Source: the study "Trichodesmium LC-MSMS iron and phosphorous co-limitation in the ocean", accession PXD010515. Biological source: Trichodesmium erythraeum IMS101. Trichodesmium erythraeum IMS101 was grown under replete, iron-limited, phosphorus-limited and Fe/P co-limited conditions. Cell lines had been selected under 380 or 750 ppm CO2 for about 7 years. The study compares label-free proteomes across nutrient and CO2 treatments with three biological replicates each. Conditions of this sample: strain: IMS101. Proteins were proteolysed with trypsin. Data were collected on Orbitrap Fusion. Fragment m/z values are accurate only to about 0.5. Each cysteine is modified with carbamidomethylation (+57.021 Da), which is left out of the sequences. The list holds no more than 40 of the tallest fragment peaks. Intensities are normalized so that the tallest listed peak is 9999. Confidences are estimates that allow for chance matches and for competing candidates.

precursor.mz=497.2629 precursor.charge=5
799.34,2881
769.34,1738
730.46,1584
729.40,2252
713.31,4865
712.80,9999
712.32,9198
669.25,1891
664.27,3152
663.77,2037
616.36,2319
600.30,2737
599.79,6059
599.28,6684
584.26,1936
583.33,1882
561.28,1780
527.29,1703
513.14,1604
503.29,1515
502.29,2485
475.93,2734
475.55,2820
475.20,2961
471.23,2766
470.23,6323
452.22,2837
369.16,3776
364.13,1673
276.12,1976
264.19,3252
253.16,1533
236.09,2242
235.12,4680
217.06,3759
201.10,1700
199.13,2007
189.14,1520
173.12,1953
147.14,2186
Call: RPDTISEFLPEGHYALEVRPR
ID confidence: 99%
Could also be: none
Chemical formula: C111H172N32O33
Intensity explained: 42%
Cleavages seen: 10 of 20
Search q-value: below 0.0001
From protein: Peptidase-like (Tery_1892, Q114C6)
Protein positions: 326-346
Taxon: Trichodesmium erythraeum
Neutral mass: 2481.278 Da
Order taken from the database: R1-D3, S6-E7, G12-H13, Y14-E17, V18-R21
Peak assignments: 527.29 y4, 264.19 y4(2+), 502.29 y8(2+), 599.28 y10(2+), 664.27 y11(2+), 712.80 y12(2+), 475.55 y12(3+), 513.14 y13(3+), 369.16 b3, 470.23 b4, 583.33 b5, 799.34 b7, 452.22 b4-H2O, 769.34 y6 or y13(2+)